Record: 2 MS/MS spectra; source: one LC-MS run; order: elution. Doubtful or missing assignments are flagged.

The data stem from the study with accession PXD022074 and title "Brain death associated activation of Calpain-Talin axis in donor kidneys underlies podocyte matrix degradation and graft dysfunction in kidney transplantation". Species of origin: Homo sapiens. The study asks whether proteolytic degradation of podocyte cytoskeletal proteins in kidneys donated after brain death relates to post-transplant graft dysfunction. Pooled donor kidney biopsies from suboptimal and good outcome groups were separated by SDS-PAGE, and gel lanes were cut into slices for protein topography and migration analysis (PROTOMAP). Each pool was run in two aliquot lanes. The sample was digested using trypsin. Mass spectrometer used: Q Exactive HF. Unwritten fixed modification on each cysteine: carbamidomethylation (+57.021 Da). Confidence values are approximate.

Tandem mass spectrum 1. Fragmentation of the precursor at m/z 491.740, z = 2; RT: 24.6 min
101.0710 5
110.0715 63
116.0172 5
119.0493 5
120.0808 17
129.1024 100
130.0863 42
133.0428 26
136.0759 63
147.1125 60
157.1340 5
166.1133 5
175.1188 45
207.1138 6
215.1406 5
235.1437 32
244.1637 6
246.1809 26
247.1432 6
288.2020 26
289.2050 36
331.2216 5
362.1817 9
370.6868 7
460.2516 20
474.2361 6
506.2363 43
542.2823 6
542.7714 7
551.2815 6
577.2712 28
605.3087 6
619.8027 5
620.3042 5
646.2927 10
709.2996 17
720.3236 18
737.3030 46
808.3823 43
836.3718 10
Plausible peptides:
1. RSFDACVK, 70%
2. something else, 30%
Marked peaks: 129.1024 (y1-H2O) | 147.1125 (y1) | 737.3030 (b6) | 506.2363 (b4) | 130.0863 (y1-NH3) | 577.2712 (b5) | 133.0428 (imm(C(cam))) | 246.1809 (y2) | 120.0808 (imm(F)) | 836.3718 (b7)

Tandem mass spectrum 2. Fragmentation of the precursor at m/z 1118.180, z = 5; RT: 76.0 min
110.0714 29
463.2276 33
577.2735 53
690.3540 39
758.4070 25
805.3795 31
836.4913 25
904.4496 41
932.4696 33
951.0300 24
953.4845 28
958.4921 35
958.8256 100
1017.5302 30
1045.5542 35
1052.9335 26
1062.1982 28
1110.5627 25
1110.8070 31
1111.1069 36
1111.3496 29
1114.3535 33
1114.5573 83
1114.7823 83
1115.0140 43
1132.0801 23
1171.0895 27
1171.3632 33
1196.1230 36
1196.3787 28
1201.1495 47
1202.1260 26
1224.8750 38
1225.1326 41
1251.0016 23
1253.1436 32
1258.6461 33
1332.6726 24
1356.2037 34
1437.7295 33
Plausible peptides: no confident match